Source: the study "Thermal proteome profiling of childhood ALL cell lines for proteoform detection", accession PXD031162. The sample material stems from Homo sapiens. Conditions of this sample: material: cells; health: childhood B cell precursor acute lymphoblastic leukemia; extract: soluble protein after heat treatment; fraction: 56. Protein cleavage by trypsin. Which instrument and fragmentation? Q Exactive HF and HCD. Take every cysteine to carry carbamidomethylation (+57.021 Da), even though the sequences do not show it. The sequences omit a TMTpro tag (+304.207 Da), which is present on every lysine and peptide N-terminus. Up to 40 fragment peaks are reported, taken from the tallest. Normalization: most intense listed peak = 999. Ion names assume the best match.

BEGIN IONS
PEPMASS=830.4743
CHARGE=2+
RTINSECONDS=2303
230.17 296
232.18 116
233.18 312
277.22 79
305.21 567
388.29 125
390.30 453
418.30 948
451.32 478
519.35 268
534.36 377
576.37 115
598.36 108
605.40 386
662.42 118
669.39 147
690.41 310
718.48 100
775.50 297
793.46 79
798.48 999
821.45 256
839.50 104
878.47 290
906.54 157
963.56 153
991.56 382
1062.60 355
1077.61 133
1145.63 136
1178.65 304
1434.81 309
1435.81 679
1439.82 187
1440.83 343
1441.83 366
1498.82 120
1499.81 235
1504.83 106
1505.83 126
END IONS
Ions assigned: 451.32 y(1), 598.36 y(2), 669.39 y(3), 839.50 y(5), 418.30 b(1), 519.35 b(2), 576.37 b(3), 690.41 b(4), 821.45 b(5), 878.47 b(6), 991.56 b(7), 1062.60 b(8), 534.36 y(2)-64, 605.40 y(3)-64, 718.48 y(4)-64, 775.50 y(5)-64, 906.54 y(6)-64, 1077.61 y(8)-64, 1178.65 y(9)-64, 1145.63 b(9)-64, 390.30 a(1), 662.42 a(4), 793.46 a(5), 963.56 a(7), 798.48 p-64^2, 305.21 intact tag
Assignment: ITGNMGLAM(ox)K, probability 99%
Modified residues: oxidation on M9
Calculated monoisotopic mass: 1658.9345 Da
Explained intensity: 70%
Organism: Homo sapiens
Neutral mass: 1658.934 Da